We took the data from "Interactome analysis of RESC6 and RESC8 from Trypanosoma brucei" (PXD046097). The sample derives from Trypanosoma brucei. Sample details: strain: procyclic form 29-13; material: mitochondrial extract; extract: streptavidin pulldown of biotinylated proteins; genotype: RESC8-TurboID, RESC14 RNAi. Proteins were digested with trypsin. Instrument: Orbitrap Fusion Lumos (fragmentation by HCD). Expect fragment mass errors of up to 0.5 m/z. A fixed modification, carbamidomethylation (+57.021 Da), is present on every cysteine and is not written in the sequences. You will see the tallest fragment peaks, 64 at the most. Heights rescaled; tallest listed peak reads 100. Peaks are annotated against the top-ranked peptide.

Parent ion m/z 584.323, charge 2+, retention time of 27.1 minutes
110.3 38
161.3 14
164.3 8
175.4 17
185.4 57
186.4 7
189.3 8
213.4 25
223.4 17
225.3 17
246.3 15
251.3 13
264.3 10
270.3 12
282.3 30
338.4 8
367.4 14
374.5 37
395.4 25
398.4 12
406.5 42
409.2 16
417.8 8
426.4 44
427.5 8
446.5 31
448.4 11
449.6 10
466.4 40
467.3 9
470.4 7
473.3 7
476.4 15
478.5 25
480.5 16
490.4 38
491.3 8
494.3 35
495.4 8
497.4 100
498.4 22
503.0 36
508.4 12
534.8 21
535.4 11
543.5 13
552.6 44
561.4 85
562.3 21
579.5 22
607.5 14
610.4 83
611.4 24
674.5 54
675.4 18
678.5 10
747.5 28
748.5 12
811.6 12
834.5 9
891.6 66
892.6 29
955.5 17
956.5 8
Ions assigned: {"246.3": "y2", "490.4": "y4", "561.4": "y5", "674.5": "y6", "811.6": "y7", "406.5": "y7(2+)", "955.5": "y9", "478.5": "y9(2+)", "534.8": "y10(2+)", "270.3": "b3", "494.3": "b5", "607.5": "b6", "678.5": "b7", "497.4": "b10(2+)", "473.3": "y4-17", "476.4": "b5-18", "579.5": "a6", "747.5": "a8", "110.3": "imm. H", "491.3": "y4 M+1", "495.4": "b5 M+1", "562.3": "y5 M+1", "675.4": "y6 M+1", "956.5": "y9 M+1"}
Peptide call: VLGSHIAPM[+15.9949]AR
Reliability: secure, 99%
Theoretical neutral mass: 1166.6230 Da
Backbone bonds with an ion: 9 of 10
Source protein: RNA-editing substrate-binding complex 8 protein HEAT repeats domain-containing protein (Tb10.6k15.0150, Q389W4)
Position in protein: 470-480
Measured neutral mass: 1166.631 Da